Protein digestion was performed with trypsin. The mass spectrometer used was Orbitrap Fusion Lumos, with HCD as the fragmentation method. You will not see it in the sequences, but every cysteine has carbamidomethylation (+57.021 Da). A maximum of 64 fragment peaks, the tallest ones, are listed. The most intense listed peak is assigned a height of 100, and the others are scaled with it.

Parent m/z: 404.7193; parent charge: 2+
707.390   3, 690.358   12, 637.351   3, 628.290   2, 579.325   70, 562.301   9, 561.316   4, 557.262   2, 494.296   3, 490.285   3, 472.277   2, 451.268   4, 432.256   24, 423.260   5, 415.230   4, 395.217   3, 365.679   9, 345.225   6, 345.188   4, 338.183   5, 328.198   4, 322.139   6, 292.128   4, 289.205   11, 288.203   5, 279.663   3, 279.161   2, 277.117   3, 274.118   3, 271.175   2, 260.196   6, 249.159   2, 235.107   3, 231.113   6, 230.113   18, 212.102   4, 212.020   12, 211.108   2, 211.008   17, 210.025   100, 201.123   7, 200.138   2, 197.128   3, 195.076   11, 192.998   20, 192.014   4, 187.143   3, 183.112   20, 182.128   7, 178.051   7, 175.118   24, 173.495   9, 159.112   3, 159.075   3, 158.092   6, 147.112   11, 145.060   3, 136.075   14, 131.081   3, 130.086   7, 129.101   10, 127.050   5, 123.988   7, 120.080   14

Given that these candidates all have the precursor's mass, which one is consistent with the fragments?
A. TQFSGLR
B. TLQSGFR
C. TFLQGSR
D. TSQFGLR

TQFSGLR (A). The b and y ion matches total 7 for A, 2 for B, 2 for C and 4 for D.

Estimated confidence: near certain, 99%
Explained peaks:
m/z 120.08: immonium F
m/z 158.09: y1-NH3
m/z 175.12: y1
m/z 212.10: b2-H2O
m/z 230.11: b2
m/z 271.18: y2-NH3
m/z 274.12: FSG-H2O internal
m/z 288.20: y2
m/z 292.13: FSG internal
m/z 328.20: y3-NH3
m/z 345.19: y6-H2O++
m/z 345.23: y3
m/z 415.23: y4-NH3
m/z 432.26: y4
m/z 561.32: y5-H2O
m/z 562.30: y5-NH3
m/z 579.33: y5
m/z 690.36: y6-NH3
m/z 707.39: y6